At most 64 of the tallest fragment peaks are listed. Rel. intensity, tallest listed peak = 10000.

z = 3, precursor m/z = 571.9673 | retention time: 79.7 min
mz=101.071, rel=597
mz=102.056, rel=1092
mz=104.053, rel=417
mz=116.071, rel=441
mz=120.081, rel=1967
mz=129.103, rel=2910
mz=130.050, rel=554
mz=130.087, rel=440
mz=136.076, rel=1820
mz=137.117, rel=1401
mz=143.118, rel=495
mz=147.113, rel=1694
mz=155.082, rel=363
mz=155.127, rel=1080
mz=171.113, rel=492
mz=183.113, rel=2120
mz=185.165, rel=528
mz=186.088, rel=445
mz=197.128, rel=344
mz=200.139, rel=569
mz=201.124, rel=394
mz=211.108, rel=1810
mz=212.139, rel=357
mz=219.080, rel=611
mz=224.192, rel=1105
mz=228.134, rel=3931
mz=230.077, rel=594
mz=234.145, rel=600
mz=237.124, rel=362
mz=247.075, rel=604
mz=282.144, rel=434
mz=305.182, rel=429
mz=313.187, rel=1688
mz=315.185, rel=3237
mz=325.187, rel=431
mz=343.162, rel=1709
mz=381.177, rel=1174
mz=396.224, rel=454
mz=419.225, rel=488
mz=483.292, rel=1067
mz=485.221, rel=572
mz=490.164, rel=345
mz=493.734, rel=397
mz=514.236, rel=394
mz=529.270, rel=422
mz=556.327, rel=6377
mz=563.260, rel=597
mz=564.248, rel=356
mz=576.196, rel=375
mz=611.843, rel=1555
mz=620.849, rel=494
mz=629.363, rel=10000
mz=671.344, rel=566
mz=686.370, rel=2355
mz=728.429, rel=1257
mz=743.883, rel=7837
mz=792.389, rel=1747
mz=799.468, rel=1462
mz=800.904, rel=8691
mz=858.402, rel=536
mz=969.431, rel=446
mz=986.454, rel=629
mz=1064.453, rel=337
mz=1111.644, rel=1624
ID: LNDMEPSKAVPLNASK
How sure: confident, 99%
Mods: none; Chemical formula: C73H124N20O25S; Calculated mass: 1712.8767 Da; Error: +2.0 ppm; Intensity explained: 80%; Bond coverage: 12 of 15; From protein: Vesicle-associated membrane protein-associated protein A (VAPA, Q9P0L0); Protein positions: 139-154; Measured neutral mass: 1712.880 Da
Annotated peaks:
mz=101.071, rel=597, id=unassigned
mz=102.056, rel=1092, id=E immonium
mz=104.053, rel=417, id=M immonium
mz=116.071, rel=441, id=unassigned
mz=120.081, rel=1967, id=unassigned
mz=129.103, rel=2910, id=y1-H2O
mz=130.050, rel=554, id=unassigned
mz=130.087, rel=440, id=y1-NH3
mz=136.076, rel=1820, id=unassigned
mz=137.117, rel=1401, id=unassigned
mz=143.118, rel=495, id=int(AV-CO)
mz=147.113, rel=1694, id=y1
mz=155.082, rel=363, id=unassigned
mz=155.127, rel=1080, id=unassigned
mz=171.113, rel=492, id=int(AV)
mz=183.113, rel=2120, id=unassigned
mz=185.165, rel=528, id=unassigned
mz=186.088, rel=445, id=int(NA)
mz=197.128, rel=344, id=int(VP)
mz=200.139, rel=569, id=a2
mz=201.124, rel=394, id=unassigned
mz=211.108, rel=1810, id=b2-NH3
mz=212.139, rel=357, id=unassigned
mz=219.080, rel=611, id=int(DM-CO)
mz=224.192, rel=1105, id=unassigned
mz=228.134, rel=3931, id=b2
mz=230.077, rel=594, id=int(ND)
mz=234.145, rel=600, id=y2
mz=237.124, rel=362, id=unassigned
mz=247.075, rel=604, id=int(DM)
mz=282.144, rel=434, id=unassigned
mz=305.182, rel=429, id=y3
mz=313.187, rel=1688, id=int(PSK)
mz=315.185, rel=3237, id=y6++
mz=325.187, rel=431, id=int(PLN)
mz=343.162, rel=1709, id=b3
mz=381.177, rel=1174, id=unassigned
mz=396.224, rel=454, id=int(PLNA)
mz=419.225, rel=488, id=y4
mz=483.292, rel=1067, id=int(PSKAV)
mz=485.221, rel=572, id=b9-NH3++
mz=490.164, rel=345, id=int(NDME)
mz=493.734, rel=397, id=b9++
mz=514.236, rel=394, id=unassigned
mz=529.270, rel=422, id=unassigned
mz=556.327, rel=6377, id=y11++
mz=563.260, rel=597, id=unassigned
mz=564.248, rel=356, id=unassigned
mz=576.196, rel=375, id=unassigned
mz=611.843, rel=1555, id=y12-H2O++
mz=620.849, rel=494, id=y12++
mz=629.363, rel=10000, id=y6
mz=671.344, rel=566, id=unassigned
mz=686.370, rel=2355, id=y13++
mz=728.429, rel=1257, id=y7
mz=743.883, rel=7837, id=y14++
mz=792.389, rel=1747, id=y15-NH3++
mz=799.468, rel=1462, id=y8
mz=800.904, rel=8691, id=y15++
mz=858.402, rel=536, id=unassigned
mz=969.431, rel=446, id=b9-NH3
mz=986.454, rel=629, id=b9
mz=1064.453, rel=337, id=unassigned
mz=1111.644, rel=1624, id=y11

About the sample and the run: The specimen is from Homo sapiens. Digestion protease: trypsin. Fragmentation: HCD.